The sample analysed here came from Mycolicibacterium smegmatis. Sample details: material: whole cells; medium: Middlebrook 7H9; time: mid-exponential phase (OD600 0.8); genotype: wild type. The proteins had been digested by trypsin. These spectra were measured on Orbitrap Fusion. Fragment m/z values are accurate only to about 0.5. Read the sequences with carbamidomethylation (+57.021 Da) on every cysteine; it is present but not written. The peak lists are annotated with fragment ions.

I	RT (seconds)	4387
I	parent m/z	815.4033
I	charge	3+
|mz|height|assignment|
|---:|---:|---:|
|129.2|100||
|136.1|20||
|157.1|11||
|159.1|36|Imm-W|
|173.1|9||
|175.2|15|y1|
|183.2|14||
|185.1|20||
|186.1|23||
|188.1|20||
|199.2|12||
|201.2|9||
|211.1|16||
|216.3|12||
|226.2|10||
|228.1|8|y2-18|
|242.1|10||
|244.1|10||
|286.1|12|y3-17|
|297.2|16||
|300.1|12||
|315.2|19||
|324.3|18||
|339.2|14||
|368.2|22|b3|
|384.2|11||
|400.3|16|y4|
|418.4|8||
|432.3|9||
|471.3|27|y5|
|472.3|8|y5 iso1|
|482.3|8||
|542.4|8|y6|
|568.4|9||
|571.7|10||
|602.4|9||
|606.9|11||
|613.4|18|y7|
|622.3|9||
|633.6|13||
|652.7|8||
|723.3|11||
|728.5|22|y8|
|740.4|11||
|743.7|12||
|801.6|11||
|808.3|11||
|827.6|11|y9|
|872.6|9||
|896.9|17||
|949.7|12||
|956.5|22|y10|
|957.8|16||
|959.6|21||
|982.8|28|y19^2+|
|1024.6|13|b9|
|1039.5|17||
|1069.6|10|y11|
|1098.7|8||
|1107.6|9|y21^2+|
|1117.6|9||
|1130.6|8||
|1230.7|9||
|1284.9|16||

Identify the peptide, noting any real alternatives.
* ETHLGDWQGLTHLEVDAAAPGAR, 0.99

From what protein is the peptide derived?
Phosphoglycerate mutase (MSMEI_4467, I7GCI6), residues 84 to 106.

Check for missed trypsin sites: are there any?
No missed sites.